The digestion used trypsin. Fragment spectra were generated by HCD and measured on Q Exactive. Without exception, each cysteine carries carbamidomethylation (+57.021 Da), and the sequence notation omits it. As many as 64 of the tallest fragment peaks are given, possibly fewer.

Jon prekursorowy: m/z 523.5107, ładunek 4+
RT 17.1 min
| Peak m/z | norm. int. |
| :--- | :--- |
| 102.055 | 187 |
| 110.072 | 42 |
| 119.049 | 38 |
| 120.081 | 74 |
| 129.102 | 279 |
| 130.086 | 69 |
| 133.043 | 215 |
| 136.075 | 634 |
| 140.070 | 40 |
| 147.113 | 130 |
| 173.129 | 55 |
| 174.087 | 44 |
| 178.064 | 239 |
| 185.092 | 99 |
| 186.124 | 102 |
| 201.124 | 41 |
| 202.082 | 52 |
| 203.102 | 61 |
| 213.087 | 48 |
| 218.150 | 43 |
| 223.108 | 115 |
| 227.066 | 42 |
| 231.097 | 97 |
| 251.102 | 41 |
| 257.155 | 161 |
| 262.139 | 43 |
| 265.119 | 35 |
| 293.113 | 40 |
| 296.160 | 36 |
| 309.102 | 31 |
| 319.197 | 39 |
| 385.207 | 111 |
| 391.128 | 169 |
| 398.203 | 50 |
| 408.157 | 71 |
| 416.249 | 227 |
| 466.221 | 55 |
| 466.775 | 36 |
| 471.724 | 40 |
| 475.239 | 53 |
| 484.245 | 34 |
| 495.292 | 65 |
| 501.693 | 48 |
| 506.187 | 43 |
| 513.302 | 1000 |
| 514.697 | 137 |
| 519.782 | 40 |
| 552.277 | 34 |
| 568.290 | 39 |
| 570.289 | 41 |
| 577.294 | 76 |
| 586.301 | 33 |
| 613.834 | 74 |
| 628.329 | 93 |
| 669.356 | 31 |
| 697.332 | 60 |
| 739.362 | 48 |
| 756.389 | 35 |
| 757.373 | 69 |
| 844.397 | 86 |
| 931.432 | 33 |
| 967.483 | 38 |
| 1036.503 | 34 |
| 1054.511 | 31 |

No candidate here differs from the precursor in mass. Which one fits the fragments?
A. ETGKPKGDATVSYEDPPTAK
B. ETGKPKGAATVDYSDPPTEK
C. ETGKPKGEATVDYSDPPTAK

Select A (ETGKPKGDATVSYEDPPTAK). The counts of b and y ions that match are 11 for A, 4 for B and 9 for C.

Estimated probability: 0.98
Peak identities: y1 at 147.113 | y2 at 218.150 | y3 at 319.197 | y4 at 416.249 | y5 at 513.302 | y5²⁺ at 257.155 | y6 at 628.329 | y7 at 757.373 | y13²⁺ at 697.332 | b2 at 231.097 | b12²⁺ at 586.301 | y1-H2O at 129.102 | y1-NH3 at 130.086 | y2-NH3 at 201.124 | y5-H2O at 495.292 | y7-H2O at 739.362 | b2-H2O at 213.087 | b4-H2O at 398.203 | b10-H2O at 967.483 | b10-H2O²⁺ at 484.245 | b12-H2O²⁺ at 577.294 | a1 at 102.055 | a2 at 203.102 | int GK at 186.124 | int SY-CO at 223.108 | int SY at 251.102 | int YE-CO at 265.119 | int YE at 293.113 | int PPT at 296.160 | int PKGDAT at 570.289 | Imm-Y at 136.075